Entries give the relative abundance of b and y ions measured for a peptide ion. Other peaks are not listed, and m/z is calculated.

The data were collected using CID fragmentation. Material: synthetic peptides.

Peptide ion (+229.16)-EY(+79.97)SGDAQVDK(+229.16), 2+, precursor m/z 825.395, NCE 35
359.213 (8.00) [b1+] 376.276 (71.00) [y1+] 491.303 (15.00) [y2+]
524.777 (1.00) [y8++] 590.371 (13.00) [y3+] 602.242 (5.00) [b2+]
646.292 (2.00) [y9++] 689.274 (3.00) [b3+] 718.430 (8.00) [y4+]
746.296 (16.00) [b4+] 789.467 (91.02) [y5+] 861.323 (100.00) [b5+]
904.494 (5.00) [y6+] 932.360 (8.00) [b6+] 961.515 (5.00) [y7+]
1048.547 (7.00) [y8+] 1060.419 (14.00) [b7+] 1159.487 (12.00) [b8+]
1274.514 (56.01) [b9+] 1291.577 (6.00) [y9+]

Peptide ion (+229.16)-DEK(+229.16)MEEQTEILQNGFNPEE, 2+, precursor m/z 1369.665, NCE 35
474.240 (3.00) [b2+] 488.199 (4.00) [y4+] 789.890 (34.01) [b9++]
806.332 (6.00) [y7+] 831.498 (6.00) [b3+] 846.432 (37.99) [b10++]
902.974 (32.01) [b11++] 934.390 (6.00) [y8+] 962.538 (6.00) [b4+]
967.003 (37.01) [b12++] 1024.025 (25.00) [b13++] 1047.474 (8.00) [y9+]
1052.535 (32.01) [b14++] 1091.581 (16.00) [b5+] 1126.069 (32.01) [b15++]
1160.558 (14.00) [y10+] 1183.091 (100.00) [b16++] 1197.570 (2.00) [y18++]
1220.623 (21.00) [b6+] 1231.617 (5.00) [b17++] 1289.601 (3.00) [y11+]
1296.139 (38.99) [b18++] 1348.682 (13.00) [b7+] 1449.730 (10.00) [b8+]
1578.772 (38.99) [b9+] 1647.750 (2.00) [y14+] 1691.856 (58.01) [b10+]
1776.792 (2.00) [y15+] 1804.940 (38.99) [b11+] 1932.999 (22.00) [b12+]

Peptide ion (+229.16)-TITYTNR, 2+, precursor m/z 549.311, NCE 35
175.119 (44.82) [y1+] 289.162 (6.90) [y2+] 331.218 (58.64) [b1+]
384.206 (3.45) [y6++] 390.210 (13.79) [y3+] 444.302 (79.30) [b2+]
553.273 (6.90) [y4+] 654.321 (72.41) [y5+] 708.413 (89.65) [b4+]
767.405 (89.65) [y6+] 809.461 (75.88) [b5+] 923.504 (100.00) [b6+]

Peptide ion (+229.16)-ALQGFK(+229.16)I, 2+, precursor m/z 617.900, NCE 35
301.207 (18.01) [b1+] 411.258 (1.00) [y5++] 414.291 (17.00) [b2+]
467.800 (4.00) [y6++] 489.360 (16.00) [y2+] 542.350 (23.00) [b3+]
552.352 (100.00) [b6++] 599.371 (43.99) [b4+] 636.428 (5.00) [y3+]
693.450 (32.01) [y4+] 746.440 (7.00) [b5+] 821.508 (20.00) [y5+]
934.592 (23.00) [y6+] 1103.698 (2.00) [b6+]

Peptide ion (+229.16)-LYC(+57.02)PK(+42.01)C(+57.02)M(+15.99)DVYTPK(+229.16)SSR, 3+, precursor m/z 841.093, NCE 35
343.254 (9.00) [b1+] 349.183 (2.00) [y3+] 402.250 (7.00) [y5++]
452.774 (5.00) [y6++] 467.257 (4.00) [b5++] 506.318 (10.00) [b2+]
534.306 (3.00) [y7++] 547.272 (2.00) [b6++] 583.840 (100.00) [y8++]
641.354 (4.00) [y9++] 666.348 (21.00) [b3+] 678.303 (2.00) [b8++]
706.441 (2.00) [y4+] 714.871 (3.00) [y10++] 727.838 (1.00) [b9++]
763.401 (4.00) [b4+] 794.887 (4.00) [y11++] 803.494 (15.00) [y5+]
809.369 (31.01) [b10++] 879.939 (2.00) [y12++] 904.541 (9.00) [y6+]
928.466 (12.00) [y13++] 933.507 (16.00) [b5+] 1008.481 (11.00) [y14++]
1067.605 (15.00) [y7+] 1090.013 (16.00) [y15++] 1093.537 (7.00) [b6+]
1166.673 (7.00) [y8+] 1174.080 (4.00) [b15++] 1281.700 (4.00) [y9+]
1355.599 (12.00) [b8+] 1454.668 (1.00) [b9+]

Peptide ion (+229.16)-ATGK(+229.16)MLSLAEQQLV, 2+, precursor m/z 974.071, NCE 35
402.255 (1.00) [b2+] 459.276 (1.00) [b3+] 487.287 (1.00) [y4+]
574.349 (8.00) [b7++] 616.330 (1.00) [y5+] 630.891 (12.00) [b8++]
666.410 (11.00) [b9++] 687.367 (2.00) [y6+] 730.931 (31.01) [b10++]
744.937 (2.00) [y11++] 794.960 (32.01) [b11++] 800.451 (3.00) [y7+]
816.534 (4.00) [b4+] 858.990 (100.00) [b12++] 887.483 (2.00) [y8+]
915.532 (64.01) [b13++] 947.575 (5.00) [b5+] 1060.659 (12.00) [b6+]
1147.691 (6.00) [b7+] 1260.775 (8.00) [b8+] 1331.812 (9.00) [b9+]
1460.855 (10.00) [b10+] 1545.887 (1.00) [y12+] 1588.913 (5.00) [b11+]
1646.935 (1.00) [y13+]

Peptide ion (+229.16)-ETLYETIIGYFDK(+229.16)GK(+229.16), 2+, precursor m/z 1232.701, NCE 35
359.213 (4.00) [b1+] 376.276 (3.00) [y1+] 433.297 (6.00) [y2+]
460.260 (11.00) [b2+] 573.345 (21.00) [b3+] 636.871 (4.00) [y7++]
693.413 (2.00) [y8++] 736.408 (23.00) [b4+] 749.955 (2.00) [y9++]
790.555 (100.00) [y3+] 800.479 (8.00) [y10++] 865.000 (4.00) [y11++]
865.450 (43.99) [b5+] 905.582 (15.00) [y4+] 946.532 (5.00) [y12++]
966.498 (47.00) [b6+] 1003.074 (3.00) [y13++] 1016.556 (6.00) [b13++]
1045.067 (5.00) [b14++] 1052.651 (30.00) [y5+] 1053.598 (27.00) [y14++]
1079.582 (43.99) [b7+] 1192.666 (54.00) [b8+] 1215.714 (13.00) [y6+]
1249.688 (13.00) [b9+] 1272.735 (93.99) [y7+] 1385.819 (60.99) [y8+]
1412.751 (10.00) [b10+] 1498.903 (17.00) [y9+] 1559.819 (4.00) [b11+]
1599.951 (26.00) [y10+] 1674.846 (32.01) [b12+] 1728.994 (13.00) [y11+]
1892.057 (11.00) [y12+]

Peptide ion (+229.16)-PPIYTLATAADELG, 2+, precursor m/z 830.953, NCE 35
433.193 (11.11) [y4+] 504.230 (33.32) [y5+] 537.360 (22.22) [b3+]
575.267 (22.22) [y6+] 676.315 (44.44) [y7+] 700.423 (33.32) [b4+]
747.352 (33.32) [y8+] 801.471 (100.00) [b5+] 860.436 (11.11) [y9+]
914.555 (33.32) [b6+] 961.484 (11.11) [y10+] 985.592 (88.88) [b7+]
1086.640 (55.53) [b8+] 1124.547 (22.22) [y11+] 1157.677 (77.76) [b9+]
1228.714 (66.64) [b10+]

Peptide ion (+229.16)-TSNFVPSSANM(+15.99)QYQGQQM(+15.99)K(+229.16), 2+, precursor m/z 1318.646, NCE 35
532.293 (14.28) [b3+] 651.370 (28.56) [y3+] 679.361 (45.70) [b4+]
778.430 (100.00) [b5+] 779.428 (25.71) [y4+] 836.450 (8.57) [y5+]
929.935 (5.71) [y14++] 962.514 (5.71) [b7+] 964.508 (5.71) [y6+]
1049.547 (2.86) [b8+] 1120.584 (5.71) [b9+] 1127.572 (8.57) [y7+]
1234.627 (8.57) [b10+] 1255.630 (25.71) [y8+] 1509.720 (2.86) [b12+]
1516.709 (5.71) [y10+] 1587.746 (2.86) [y11+] 1672.784 (5.71) [b13+]
1800.842 (2.86) [b14+] 1858.863 (51.42) [y14+] 1957.931 (5.71) [y15+]
1985.922 (2.86) [b16+]

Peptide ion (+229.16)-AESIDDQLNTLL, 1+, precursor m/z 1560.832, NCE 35
517.282 (6.00) [b3+] 630.366 (9.00) [b4+] 745.393 (49.00) [b5+]
860.420 (100.00) [b6+] 988.478 (40.99) [b7+] 1101.562 (42.99) [b8+]
1215.605 (46.00) [b9+] 1316.653 (45.00) [b10+] 1429.737 (74.02) [b11+]